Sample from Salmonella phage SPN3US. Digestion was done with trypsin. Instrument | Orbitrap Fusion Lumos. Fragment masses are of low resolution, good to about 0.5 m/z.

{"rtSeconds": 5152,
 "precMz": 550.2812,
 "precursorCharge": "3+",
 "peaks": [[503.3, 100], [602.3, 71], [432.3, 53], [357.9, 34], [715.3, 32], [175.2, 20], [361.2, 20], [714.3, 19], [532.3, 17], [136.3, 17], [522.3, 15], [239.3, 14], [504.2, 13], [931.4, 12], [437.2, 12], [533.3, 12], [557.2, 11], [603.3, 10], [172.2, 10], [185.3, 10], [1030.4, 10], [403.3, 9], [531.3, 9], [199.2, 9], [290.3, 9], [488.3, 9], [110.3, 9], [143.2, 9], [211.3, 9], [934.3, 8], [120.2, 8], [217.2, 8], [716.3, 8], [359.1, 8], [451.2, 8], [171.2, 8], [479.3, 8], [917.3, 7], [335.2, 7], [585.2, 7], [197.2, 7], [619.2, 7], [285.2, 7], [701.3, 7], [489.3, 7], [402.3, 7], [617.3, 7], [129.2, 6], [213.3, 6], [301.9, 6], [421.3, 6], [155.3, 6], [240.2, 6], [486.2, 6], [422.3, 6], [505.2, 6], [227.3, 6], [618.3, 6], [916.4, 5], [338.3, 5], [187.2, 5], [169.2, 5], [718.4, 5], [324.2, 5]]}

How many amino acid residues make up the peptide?
It has 16 residues.

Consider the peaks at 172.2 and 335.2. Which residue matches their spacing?
That is a gap of 163.0, so it matches tyrosine (Y) (residue mass 163.1).

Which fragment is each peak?
175.2 y1; 290.3 y2; 361.2 y3; 432.3 y4; 503.3 y5; 602.3 y6; 301.9 y6(2+); 715.3 y7; 931.4 y9; 172.2 b2; 335.2 b3; 619.2 b6; 718.4 b7; 403.3 b8(2+); 934.3 b9; 486.2 y5-NH3; 488.3 b5-H2O; 701.3 b7-NH3; 916.4 b9-H2O; 1030.4 y10 or b10-NH3; 136.3 immonium Y; 504.2 y5 13C; 603.3 y6 13C; 716.3 y7 13C

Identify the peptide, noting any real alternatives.
GNYNGIVSEIVAAADR
Match probability: 0.99

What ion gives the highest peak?
The ion y5 gives the peak at m/z 503.3; it corresponds to the last 5 residues (AAADR), charge 1+.

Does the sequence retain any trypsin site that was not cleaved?
No site was missed.